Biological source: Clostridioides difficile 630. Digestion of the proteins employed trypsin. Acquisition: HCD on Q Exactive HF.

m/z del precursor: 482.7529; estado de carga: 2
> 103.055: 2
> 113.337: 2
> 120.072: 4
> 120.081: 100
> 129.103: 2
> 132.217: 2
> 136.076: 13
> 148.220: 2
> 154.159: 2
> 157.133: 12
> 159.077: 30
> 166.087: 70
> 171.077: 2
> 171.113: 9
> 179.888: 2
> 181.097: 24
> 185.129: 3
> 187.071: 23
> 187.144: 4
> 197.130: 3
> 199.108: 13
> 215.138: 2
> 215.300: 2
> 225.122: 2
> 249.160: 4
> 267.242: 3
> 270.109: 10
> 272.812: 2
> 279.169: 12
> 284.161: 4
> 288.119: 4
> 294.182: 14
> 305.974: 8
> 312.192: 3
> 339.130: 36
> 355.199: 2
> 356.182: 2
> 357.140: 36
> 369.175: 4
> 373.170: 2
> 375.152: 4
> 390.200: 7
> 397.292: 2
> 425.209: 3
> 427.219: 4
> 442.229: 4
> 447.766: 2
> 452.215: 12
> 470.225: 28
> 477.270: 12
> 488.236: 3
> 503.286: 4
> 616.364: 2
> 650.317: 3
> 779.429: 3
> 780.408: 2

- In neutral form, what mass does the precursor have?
  963.491 Da [(m/z − 1.00728) × 2].

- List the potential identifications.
  DATSIPTIF, 99%

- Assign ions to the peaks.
  120.081 imm. F, 159.077 a2, 166.087 y1, 171.113 PT-CO internal, 181.097 PT-H2O internal, 187.071 b2, 187.144 TI-CO internal, 197.130 TI-H2O internal, 199.108 PT internal, 215.138 TI internal, 270.109 b3-H2O, 279.169 y2, 288.119 b3, 294.182 IPT-H2O internal, 312.192 IPT internal, 357.140 b4-H2O, 375.152 b4, 470.225 b5-H2O, 477.270 y4, 488.236 b5

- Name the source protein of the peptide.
  Oxidative stress glutamate synthase (CD630_08280, Q18A21), residues 337 to 345.

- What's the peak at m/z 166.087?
  m/z 166.087 is assigned as y1, that is, the last residue (F), charge 1+.

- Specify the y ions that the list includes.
  y1, y2 and y4.

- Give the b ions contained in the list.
  b2, b3, b4 and b5.